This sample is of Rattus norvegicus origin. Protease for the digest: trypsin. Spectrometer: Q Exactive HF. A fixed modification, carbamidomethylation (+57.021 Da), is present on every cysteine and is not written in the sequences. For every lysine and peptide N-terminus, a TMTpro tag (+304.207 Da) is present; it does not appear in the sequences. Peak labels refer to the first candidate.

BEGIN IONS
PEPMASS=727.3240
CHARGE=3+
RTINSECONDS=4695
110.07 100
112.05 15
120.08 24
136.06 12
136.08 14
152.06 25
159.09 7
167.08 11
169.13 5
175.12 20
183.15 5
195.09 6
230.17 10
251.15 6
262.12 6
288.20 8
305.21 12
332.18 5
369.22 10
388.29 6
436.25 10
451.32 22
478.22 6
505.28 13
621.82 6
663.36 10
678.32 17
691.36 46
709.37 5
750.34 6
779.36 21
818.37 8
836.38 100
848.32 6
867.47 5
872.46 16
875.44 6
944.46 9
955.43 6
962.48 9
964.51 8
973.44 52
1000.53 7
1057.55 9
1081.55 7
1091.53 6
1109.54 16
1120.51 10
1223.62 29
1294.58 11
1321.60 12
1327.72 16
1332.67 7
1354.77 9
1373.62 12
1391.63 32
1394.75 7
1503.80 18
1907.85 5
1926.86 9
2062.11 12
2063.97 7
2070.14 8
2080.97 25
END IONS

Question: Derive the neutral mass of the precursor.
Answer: By the relation M = (m/z − 1.00728) × 3, M is 2178.950 Da.

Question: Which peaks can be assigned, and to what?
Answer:
mz,ion
110.07,immonium H
120.08,immonium F
159.09,immonium W
175.12,y1
195.09,internal HG
305.21,whole tag
436.25,b1
478.22,y11-H2O++
505.28,b2-H3PO4
678.32,y8
691.36,b3-H3PO4
779.36,y9
818.37,y10-H2O
836.38,y10
875.44,b5-H3PO4
955.43,y11-H2O
962.48,b6-H3PO4
973.44,y11
1109.54,b7-H3PO4
1120.51,y12
1294.58,y14
1373.62,y15-H2O
1391.63,y15
1907.85,b17-H3PO4

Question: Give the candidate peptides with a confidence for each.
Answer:
1) MS[+79.9663]WPSSFHGTGTGGGSSR - strong, 90%

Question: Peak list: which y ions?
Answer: y1, y8, y9, y10, y11, y12, y14 and y15.

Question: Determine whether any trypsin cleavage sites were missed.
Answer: No missed cleavages.